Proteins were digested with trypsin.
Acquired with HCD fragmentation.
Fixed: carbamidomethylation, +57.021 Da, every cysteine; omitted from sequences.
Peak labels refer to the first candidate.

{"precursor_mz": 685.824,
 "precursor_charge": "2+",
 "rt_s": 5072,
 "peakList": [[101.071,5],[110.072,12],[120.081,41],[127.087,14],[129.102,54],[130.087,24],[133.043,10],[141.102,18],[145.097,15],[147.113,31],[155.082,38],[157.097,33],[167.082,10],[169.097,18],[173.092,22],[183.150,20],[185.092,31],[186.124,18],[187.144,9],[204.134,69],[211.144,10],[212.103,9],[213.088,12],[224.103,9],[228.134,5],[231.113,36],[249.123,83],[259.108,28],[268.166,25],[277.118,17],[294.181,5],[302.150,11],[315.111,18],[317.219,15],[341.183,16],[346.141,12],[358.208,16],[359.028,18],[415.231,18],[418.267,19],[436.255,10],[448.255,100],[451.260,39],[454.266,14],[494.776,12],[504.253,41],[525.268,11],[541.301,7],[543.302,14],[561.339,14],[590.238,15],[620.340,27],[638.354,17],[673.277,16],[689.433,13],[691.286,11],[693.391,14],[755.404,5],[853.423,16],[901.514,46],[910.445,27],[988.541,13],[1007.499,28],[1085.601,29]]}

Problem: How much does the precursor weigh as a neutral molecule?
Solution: It comes to 1369.633 Da, via (m/z − 1.00728) × 2.

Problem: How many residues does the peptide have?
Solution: Its length is 12 residues.

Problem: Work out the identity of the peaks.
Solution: 147.113: y1, 204.134: y2, 317.219: y3, 418.267: y4, 693.391: y6, 853.423: y7, 910.445: y8, 1007.499: y9, 504.253: y9(2+), 277.118: b2, 129.102: y1-H2O, 130.087: y1-NH3, 186.124: y2-H2O, 259.108: b2-H2O, 346.141: b3-H2O, 249.123: a2, 315.111: int PGC, 590.238: int PGCFQ, 691.286: int PGCFQT, 101.071: imm(Q), 120.081: imm(F), 133.043: imm(C(cam))

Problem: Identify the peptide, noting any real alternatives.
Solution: EFSPGCFQTIGK, probability 99%
Looks chimeric with: ATLPSPDKLPGFK, 2+, precursor 685.89. Ions: 173.092: b2, 294.181: y2, 448.255: y4, 561.339: y5, 689.433: y6, 901.514: y8, 988.541: y9, 1085.601: y10